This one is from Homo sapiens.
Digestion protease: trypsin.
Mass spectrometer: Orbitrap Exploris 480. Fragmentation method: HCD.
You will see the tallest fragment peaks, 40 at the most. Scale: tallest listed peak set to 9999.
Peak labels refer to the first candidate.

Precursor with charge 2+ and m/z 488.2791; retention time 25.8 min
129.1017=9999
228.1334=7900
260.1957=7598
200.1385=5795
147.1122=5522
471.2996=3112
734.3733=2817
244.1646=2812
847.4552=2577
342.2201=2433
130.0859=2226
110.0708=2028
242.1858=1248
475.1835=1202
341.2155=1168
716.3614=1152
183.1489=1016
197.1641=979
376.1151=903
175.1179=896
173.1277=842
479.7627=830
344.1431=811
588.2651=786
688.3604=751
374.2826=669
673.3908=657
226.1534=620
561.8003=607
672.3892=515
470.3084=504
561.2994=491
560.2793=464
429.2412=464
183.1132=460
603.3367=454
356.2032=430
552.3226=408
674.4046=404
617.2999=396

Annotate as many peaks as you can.
147.1122 y1 | 260.1957 y2 | 603.3367 y5 | 734.3733 y6 | 847.4552 y7 | 242.1858 b2 | 617.2999 b5 | 716.3614 b6 | 129.1017 y1-H2O | 130.0859 y1-NH3 | 356.2032 b3-NH3 | 479.7627 precursor-NH3 2+ | 344.1431 internal-DEV | 376.1151 internal-MDE | 475.1835 internal-MDEV

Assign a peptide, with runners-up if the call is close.
1. KLMDEVIK 0.99

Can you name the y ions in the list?
y1, y2, y5, y6 and y7.

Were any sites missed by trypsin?
Cleavage was missed after K1, for a total of 1.

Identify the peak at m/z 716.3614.
m/z: 716.3614 | Ion: b6 | Description: the first 6 residues (KLMDEV), charge 1+

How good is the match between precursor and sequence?
With a calculated m/z of 488.2808, the error comes to -3.5 ppm.